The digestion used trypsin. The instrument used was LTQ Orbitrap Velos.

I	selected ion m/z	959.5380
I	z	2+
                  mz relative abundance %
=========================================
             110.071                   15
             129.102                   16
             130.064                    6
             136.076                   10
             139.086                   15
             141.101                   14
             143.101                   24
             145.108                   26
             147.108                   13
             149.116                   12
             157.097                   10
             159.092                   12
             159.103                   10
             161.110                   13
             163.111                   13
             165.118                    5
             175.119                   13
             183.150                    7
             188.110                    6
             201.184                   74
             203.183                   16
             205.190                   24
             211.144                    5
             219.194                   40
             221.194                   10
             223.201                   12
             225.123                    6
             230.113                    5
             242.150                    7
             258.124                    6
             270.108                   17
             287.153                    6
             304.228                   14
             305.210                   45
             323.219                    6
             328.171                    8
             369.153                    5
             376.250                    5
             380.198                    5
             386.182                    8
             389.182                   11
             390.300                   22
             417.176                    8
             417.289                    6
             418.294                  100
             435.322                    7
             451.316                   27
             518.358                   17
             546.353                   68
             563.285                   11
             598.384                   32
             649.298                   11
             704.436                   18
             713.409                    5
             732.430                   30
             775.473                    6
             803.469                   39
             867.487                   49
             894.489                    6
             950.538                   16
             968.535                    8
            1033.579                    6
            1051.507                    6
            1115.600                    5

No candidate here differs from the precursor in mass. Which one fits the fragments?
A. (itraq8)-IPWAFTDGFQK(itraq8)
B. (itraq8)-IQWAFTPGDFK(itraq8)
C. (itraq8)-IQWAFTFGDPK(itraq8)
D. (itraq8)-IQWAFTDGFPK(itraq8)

B fits best.

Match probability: 0.99
Ions assigned: 159.09 = imm(W), 258.12 = int WA, 270.11 = int PGD, 305.21 = whole tag, 386.18 = int QWA, 390.30 = a1, 417.18 = int PGDF, 418.29 = b1, 451.32 = y1, 518.36 = a2, 546.35 = b2, 598.38 = y2, 704.44 = a3, 713.41 = y3, 732.43 = b3, 775.47 = a4, 803.47 = b4, 867.49 = y5, 950.54 = b5, 968.54 = y6, 1033.58 = b6-H2O, 1115.60 = y7